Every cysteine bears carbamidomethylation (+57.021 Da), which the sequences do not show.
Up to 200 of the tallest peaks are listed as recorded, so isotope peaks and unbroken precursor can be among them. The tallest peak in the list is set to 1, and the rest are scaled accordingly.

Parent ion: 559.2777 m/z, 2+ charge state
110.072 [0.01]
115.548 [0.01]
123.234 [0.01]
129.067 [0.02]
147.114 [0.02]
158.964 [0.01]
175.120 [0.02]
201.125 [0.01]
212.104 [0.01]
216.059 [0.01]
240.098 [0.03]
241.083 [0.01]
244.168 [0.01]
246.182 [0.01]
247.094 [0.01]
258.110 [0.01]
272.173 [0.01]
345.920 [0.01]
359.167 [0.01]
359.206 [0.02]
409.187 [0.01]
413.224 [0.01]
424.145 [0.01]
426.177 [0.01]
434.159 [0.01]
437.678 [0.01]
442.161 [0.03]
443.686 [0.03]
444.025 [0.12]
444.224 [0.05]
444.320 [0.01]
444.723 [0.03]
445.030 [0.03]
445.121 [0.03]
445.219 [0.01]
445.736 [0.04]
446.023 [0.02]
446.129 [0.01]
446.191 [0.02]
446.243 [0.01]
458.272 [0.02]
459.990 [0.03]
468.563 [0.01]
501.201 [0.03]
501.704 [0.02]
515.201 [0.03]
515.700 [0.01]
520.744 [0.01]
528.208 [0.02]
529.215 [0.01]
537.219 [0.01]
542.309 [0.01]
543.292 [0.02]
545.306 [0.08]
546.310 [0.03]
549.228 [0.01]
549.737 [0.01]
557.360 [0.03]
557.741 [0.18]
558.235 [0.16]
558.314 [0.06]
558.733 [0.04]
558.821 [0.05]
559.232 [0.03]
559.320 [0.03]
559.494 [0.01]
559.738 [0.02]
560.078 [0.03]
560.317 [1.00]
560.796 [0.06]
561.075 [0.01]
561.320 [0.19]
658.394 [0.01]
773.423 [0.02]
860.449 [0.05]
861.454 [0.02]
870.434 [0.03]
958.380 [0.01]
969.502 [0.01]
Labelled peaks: 175.120 = y1 +R; 272.173 = y2 +P; 359.206 = y3 +S; 458.272 = y4 +V; 545.306 = y5 +S; 658.394 = y6 +I; 773.423 = y7 +D; 860.449 = y8 +S; 258.110 = b2 +EQ; 240.098 = b2-H2O; 241.083 = b2-NH3; 442.161 = b4-H2O; 546.310 = y5 isotope; 861.454 = y8 isotope
Suggested sequence: EQSDISVSPR (99%)
Modifications: none
Elemental formula: C45H76N14O19
Calculated mass: 1116.5411 Da
Precursor mass error: -0.2 ppm
Share of listed intensity explained: 12%
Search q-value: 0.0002
From protein: RCG21720, isoform CRA_b (rCG_21720, A6J132)
Species: Rattus norvegicus
Residues whose order the peaks leave open: E1-Q2

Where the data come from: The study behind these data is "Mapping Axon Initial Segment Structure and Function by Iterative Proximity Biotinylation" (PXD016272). Source organism: Rattus norvegicus. Experimental condition: strain: Sprague-Dawley; material: primary hippocampal neurons; extract: streptavidin pull-down of biotinylated proteins. The peptides result from digestion with trypsin. Fragmentation = HCD.